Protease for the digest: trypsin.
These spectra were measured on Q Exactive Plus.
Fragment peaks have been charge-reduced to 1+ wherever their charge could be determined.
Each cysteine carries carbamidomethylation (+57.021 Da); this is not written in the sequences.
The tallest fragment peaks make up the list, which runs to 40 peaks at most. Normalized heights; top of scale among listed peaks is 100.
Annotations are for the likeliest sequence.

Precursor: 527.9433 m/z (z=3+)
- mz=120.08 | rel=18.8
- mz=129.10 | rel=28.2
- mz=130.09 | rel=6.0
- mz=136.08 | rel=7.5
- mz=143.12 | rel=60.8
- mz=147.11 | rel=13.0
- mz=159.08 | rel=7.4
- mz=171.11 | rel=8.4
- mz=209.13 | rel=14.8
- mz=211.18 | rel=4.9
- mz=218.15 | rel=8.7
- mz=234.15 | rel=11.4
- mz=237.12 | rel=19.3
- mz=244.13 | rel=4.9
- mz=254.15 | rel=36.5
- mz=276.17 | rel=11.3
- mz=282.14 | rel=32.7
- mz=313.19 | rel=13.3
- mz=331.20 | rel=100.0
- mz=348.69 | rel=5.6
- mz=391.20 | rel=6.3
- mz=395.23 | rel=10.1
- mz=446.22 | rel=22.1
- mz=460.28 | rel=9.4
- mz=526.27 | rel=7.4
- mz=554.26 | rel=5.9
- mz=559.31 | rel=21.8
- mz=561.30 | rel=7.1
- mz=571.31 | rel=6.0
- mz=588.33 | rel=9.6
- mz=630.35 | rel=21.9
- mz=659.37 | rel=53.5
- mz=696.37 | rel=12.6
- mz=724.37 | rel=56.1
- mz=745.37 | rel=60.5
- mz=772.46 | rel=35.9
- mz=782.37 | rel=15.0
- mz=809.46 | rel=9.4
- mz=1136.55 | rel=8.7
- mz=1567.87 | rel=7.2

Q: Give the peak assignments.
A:
120.08	imm F
129.10	y1-H2O
130.09	y1-NH3
136.08	imm Y
143.12	a2
147.11	y1
171.11	b2
234.15	y2
244.13	internal KD
276.17	internal FK
313.19	y3-H2O
331.20	y3
391.20	internal FKD
446.22	y4
554.26	internal FKDY
559.31	y5
561.30	b5
630.35	y6
696.37	a6
724.37	b6
745.37	y7
1136.55	y10

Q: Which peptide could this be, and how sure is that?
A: GIFKDYIDALDPSK
Posterior probability: 0.99

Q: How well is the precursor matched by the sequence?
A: The expected m/z is 527.9435, making the error -0.3 ppm.

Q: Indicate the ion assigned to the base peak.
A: The peak at m/z 331.20 belongs to y3, i.e. the last 3 residues (PSK), charge 1+.

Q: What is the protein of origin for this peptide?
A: Carboxyl-terminal processing protease (SAMN05444388_101511, A0A1M5GQG6), residues 71 to 84.